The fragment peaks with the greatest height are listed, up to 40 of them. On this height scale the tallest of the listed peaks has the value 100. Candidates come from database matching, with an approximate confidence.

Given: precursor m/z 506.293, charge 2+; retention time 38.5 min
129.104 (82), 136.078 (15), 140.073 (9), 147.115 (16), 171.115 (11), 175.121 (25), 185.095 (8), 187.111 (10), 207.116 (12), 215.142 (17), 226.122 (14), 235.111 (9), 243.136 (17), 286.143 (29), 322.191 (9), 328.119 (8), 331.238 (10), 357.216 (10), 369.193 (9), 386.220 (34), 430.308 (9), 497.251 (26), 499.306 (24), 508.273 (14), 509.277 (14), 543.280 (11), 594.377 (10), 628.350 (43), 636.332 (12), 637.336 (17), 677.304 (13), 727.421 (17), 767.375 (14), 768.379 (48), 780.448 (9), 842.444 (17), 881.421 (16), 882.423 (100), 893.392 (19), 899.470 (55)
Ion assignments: 147.115 (y1); 543.280 (y4); 243.136 (b2); 215.142 (a2)
Peptide: LELIHQMK
Confidence in the match: strong
Calculated mass: 1010.5583 Da | Explained intensity: 7% | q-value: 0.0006 | Protein match: DNA repair protein RecN (recN, A0AAW8RAX9) | Position in protein: 307-314 | Protein's organism: Carnobacterium divergens | Residues the ladder does not order: L1-E2, H5-M7

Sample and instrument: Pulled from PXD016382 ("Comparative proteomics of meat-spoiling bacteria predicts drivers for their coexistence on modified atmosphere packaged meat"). Experimental condition: material: bacterial cells; medium: meat simulation medium; time: exponential growth phase. Peptides were produced with trypsin as the protease. The instrument in this experiment was Q Exactive HF-X; ions were fragmented by HCD.